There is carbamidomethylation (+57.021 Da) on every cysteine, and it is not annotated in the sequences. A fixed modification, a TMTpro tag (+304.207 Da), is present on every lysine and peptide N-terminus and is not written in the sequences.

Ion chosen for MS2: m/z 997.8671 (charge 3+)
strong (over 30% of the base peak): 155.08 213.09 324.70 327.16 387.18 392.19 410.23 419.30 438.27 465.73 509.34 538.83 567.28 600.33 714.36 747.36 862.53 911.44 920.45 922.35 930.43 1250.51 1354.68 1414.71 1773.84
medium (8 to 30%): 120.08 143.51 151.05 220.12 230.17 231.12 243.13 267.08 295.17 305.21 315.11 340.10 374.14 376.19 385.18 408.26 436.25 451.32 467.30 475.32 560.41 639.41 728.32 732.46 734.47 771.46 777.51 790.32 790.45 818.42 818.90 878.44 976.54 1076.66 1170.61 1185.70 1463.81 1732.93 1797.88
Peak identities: 451.32 y_1; 1076.66 y_8; 538.83 y_8^2+; 436.25 b_1; 714.36 b_3; 930.43 b_5; 1414.71 b_10; 734.47 y_4-18; 862.53 y_6-18; 408.26 a_1; 120.08 immonium F; 305.21 cleaved tag
Sequence: MFMSELSGNIIDICPVGALTSK
Confidence: toss-up, 60%

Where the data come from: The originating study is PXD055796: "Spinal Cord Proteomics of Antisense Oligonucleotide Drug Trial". Origin (species): Homo sapiens. Conditions of this sample: run type: fraction series; material: spinal cord tissue; extract: high-pH reversed-phase peptide fraction; fraction: 28. The digest was prepared with trypsin. How were the spectra acquired? On Orbitrap Astral, using HCD.